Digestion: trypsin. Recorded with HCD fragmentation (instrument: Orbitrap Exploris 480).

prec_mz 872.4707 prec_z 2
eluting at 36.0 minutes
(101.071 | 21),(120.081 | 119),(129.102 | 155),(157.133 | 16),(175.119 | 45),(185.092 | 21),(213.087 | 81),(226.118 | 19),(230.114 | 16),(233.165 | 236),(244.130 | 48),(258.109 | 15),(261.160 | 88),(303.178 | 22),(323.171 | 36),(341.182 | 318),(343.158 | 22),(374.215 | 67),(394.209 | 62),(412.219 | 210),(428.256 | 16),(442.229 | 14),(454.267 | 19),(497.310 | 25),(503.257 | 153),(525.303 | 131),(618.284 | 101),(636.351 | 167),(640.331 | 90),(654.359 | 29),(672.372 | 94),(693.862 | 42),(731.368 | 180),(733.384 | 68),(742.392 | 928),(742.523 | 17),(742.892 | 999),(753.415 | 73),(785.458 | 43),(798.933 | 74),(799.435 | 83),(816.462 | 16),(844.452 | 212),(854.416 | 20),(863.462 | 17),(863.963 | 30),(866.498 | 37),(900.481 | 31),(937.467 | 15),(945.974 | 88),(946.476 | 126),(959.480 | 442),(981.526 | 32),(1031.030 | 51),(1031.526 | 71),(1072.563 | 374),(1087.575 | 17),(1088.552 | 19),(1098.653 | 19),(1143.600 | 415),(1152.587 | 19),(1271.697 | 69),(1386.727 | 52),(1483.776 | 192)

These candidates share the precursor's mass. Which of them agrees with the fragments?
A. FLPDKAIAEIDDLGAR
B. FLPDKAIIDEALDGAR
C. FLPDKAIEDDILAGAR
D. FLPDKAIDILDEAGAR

D, which is FLPDKAIDILDEAGAR. A count of matched b and y ions gives 15 for A, 16 for B, 16 for C and 21 for D.

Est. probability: 99%
Explained peaks:
120.081,immonium F
175.119,y1
185.092,int PD-CO
213.087,int PD
233.165,a2
244.130,int DK
258.109,int EAG
261.160,b2
303.178,y3
341.182,int PDK
374.215,y4
412.219,int PDKA
442.229,b8-NH3++
454.267,int LPDK
503.257,y5
525.303,int PDKAI
618.284,y6
636.351,y12++
640.331,int PDKAID
654.359,b6-H2O
672.372,b6
693.862,y13++
731.368,y7
733.384,y14-H2O++
742.392,y14++
742.892,y14++ isotope
785.458,b7
798.933,y15++
799.435,y15++ isotope
844.452,y8
863.462,prec-H2O++
863.963,prec-NH3++
900.481,b8
959.480,y9
1072.563,y10
1143.600,y11
1271.697,y12
1386.727,y13
1483.776,y14